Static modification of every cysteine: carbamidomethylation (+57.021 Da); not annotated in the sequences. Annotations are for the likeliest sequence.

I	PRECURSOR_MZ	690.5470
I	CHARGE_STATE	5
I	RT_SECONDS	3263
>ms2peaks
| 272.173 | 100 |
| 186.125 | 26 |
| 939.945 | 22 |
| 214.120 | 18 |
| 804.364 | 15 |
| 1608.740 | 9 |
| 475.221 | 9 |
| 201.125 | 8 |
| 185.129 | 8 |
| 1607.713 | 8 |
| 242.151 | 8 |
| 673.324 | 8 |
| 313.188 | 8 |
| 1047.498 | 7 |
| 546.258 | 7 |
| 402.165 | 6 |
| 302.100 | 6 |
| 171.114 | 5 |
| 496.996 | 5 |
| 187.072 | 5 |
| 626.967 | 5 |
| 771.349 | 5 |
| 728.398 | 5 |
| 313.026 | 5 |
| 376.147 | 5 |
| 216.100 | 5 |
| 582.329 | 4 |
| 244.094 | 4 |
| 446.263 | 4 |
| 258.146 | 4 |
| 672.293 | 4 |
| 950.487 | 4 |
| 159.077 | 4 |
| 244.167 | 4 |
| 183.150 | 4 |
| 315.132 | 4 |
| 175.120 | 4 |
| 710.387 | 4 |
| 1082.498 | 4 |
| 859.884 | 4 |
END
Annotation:
mz,ion
175.120,y1 +R
272.173,y2 +P
939.945,y17(2+)
626.967,y17(3+)
1047.498,y19(2+) +SQ
214.120,b2 +NV
313.188,b3 +V
728.398,b8
315.132,y6-NH3(2+)
582.329,b6-H2O
710.387,b8-H2O
186.125,a2
159.077,int SA
171.114,int VA
201.125,int VT
216.100,int SQ
242.151,int LQ
244.094,int QD
258.146,int SVA
402.165,int SAQD
First choice: NVVTSVAGLSAQDISQPLQN(deam)SFIHTGHGDSDPR, 35%; else NVVTSVAGLSAQDISQPLQ(deam)NSFIHTGHGDSDPR, 20%; else none of these, 45%
The fragments leave the site open.

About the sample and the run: Sample from Homo sapiens. enzyme=trypsin. Ion dissociation was performed by HCD.